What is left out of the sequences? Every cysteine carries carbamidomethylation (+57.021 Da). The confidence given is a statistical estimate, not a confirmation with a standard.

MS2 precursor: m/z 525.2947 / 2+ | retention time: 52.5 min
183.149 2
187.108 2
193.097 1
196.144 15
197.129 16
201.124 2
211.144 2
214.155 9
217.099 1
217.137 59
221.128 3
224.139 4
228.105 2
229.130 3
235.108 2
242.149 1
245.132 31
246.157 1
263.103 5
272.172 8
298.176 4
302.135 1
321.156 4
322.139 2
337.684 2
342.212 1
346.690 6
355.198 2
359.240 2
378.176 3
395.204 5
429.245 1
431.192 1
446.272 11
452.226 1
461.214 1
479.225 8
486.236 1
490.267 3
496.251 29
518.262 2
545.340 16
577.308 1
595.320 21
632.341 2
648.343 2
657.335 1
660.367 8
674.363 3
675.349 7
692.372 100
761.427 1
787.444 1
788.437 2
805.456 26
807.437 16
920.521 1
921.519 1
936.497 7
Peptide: LMLPVTGYR
Probability: 99%
Other possibilities: none
Chemical formula: C48H80N12O12S | Theoretical neutral mass: 1048.5739 Da | Mass error: +0.9 ppm | Explained intensity: 72% | Cleavages seen: 6 of 8 | From protein: Pescadillo homolog (LMXM_04_0810, E9AK64) | Protein positions: 394-402 | Species: Leishmania mexicana | Neutral mass: 1048.575 Da | Order not fixed by the main ion series: G7-R9
Peak labels: internal LP-CO (183.15), internal PV (197.13), internal VT (201.12), internal LP (211.14), a2 (217.14), b2 (245.13), internal PVT (298.18), y2-NH3 (321.16), internal TGY (322.14), y6-H2O²⁺ (337.68), y6²⁺ (346.69), internal PVTG (355.20), y3-NH3 (378.18), y3 (395.20), y4-NH3 (479.23), y4 (496.25), internal PVTGY (518.26), y5-H2O (577.31), y5 (595.32), y6-H2O (674.36), y6-NH3 (675.35), y6 (692.37), y7-H2O (787.44), y7 (805.46), y8 (936.50)

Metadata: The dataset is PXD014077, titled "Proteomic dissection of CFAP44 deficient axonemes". Sample species: Leishmania mexicana MHOM/GT/2001/U1103. Sample details: strain: MHOM/GT/2001/U1103 Cas9 T7; material: flagellar skeletons (axonemes) of promastigotes; genotype: parental (Cas9 T7); extract: detergent- and salt-insoluble flagellar skeleton fraction. Protease used: trypsin. Acquisition details: instrument Q Exactive, fragmentation HCD.